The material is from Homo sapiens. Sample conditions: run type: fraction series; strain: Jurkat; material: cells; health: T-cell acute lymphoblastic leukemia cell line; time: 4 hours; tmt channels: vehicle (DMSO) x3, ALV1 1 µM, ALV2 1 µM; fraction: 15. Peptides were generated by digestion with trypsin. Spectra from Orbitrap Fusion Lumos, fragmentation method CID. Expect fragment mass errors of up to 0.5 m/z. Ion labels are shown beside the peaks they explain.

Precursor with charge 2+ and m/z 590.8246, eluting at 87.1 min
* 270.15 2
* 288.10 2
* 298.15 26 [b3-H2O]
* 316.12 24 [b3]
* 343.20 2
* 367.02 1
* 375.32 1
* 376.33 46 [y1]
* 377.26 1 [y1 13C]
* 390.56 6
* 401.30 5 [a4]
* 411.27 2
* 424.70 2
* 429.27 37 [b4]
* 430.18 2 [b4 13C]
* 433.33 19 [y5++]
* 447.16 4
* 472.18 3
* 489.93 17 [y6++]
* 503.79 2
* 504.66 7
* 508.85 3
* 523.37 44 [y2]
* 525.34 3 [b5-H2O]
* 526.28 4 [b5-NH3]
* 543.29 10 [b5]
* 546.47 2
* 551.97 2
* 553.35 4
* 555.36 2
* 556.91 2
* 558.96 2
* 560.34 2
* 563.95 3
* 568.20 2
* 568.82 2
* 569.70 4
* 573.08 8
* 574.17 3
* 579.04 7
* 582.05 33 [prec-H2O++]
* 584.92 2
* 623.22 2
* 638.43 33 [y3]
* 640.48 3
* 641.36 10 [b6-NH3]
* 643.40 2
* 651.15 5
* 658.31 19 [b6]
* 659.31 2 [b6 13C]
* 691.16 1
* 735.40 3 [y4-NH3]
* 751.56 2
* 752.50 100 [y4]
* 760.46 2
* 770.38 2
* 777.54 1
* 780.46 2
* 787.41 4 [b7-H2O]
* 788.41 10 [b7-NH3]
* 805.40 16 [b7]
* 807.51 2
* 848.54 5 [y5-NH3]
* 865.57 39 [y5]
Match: DSIINDFK(+229.16) (99%)
Modified residues: a TMT 6/10/11-plex tag on K8
Bonds covered: 6 of 7
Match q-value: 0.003
Measured neutral mass: 1179.635 Da